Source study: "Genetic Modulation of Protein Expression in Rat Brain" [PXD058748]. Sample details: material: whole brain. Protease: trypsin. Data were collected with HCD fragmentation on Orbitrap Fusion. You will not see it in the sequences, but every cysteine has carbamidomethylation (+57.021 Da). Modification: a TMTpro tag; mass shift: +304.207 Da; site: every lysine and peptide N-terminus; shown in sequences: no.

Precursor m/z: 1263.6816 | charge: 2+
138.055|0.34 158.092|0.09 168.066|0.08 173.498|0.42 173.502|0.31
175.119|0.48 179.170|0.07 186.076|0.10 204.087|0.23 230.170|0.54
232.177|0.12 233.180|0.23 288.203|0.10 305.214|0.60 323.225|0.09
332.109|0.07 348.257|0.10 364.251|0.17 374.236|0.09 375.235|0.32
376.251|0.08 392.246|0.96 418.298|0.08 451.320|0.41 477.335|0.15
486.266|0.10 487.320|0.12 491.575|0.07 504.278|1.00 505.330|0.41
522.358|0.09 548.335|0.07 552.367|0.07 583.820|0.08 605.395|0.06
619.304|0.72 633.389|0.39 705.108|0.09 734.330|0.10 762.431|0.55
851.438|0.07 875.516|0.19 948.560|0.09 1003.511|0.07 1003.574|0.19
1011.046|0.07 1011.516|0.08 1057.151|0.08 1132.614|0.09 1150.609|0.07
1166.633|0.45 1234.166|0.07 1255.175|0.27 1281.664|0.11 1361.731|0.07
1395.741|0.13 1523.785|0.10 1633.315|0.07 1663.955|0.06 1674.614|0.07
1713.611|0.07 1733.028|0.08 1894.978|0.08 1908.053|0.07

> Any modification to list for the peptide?
The answer is no.

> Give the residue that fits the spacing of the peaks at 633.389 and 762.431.
Observed difference: 129.042. Matching residue: glutamate (E). Residue mass: 129.043.

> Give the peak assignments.
158.092: y1-NH3
175.119: y1
288.203: y2
305.214: tag ion
332.109: internal DES
364.251: a1
375.235: y3
392.246: b1
477.335: a2
486.266: y4-H2O
487.320: b2-H2O
504.278: y4
505.330: b2
548.335: internal DK
605.395: a3
619.304: y5
633.389: b3
734.330: y6
762.431: b4
875.516: b5
1003.574: b6
1011.516: y14^2
1132.614: b7
1166.633: y7
1255.175: precursor-NH3^2
1281.664: y8
1523.785: y10
1908.053: b11

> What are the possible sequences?
1. SIQEIQELDKDDESLR: 99%

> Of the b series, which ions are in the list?
b1, b2, b3, b4, b5, b6, b7 and b11.

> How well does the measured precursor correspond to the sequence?
The theoretical value, m/z 1263.6808, yields a relative error of +0.6 ppm.